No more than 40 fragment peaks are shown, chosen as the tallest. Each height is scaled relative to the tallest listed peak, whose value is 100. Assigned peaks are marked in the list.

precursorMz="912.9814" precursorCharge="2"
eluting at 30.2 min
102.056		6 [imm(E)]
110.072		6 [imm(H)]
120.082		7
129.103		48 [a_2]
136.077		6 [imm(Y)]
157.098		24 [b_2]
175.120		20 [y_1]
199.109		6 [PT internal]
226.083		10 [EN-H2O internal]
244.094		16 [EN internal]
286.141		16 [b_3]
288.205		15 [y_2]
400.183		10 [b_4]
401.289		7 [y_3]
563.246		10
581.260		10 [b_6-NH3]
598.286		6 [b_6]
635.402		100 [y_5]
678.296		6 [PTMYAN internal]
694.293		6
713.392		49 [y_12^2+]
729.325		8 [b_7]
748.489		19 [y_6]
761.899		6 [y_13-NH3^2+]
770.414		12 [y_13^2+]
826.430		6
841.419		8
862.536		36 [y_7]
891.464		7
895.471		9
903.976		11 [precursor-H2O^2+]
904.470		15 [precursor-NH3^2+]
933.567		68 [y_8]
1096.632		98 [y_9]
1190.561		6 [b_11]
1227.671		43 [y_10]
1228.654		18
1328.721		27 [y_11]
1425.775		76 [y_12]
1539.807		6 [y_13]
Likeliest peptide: GVENPTMYANLPHIIR [99%]
PTMs: none
Precursor mass error: +7.1 ppm
Share of listed intensity explained: 92%
Protein match: Lipoprotein, putative (DVU_1195, Q72CT8)
Protein's organism: Nitratidesulfovibrio vulgaris
Measured neutral mass: 1823.948 Da

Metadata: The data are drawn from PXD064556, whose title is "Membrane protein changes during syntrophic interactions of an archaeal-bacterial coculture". The study covers Nitratidesulfovibrio vulgaris str. Hildenborough and Methanococcus maripaludis S2. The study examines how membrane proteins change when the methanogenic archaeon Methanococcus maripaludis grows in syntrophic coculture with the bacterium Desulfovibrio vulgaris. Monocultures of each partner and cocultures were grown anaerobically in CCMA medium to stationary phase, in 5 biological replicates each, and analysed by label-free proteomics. Sample conditions: material: whole cells; medium: CCMA medium, anaerobic, 37 °C; time: stationary phase. Protein cleavage by trypsin. Fragmentation by HCD; spectra measured on Orbitrap Exploris 480.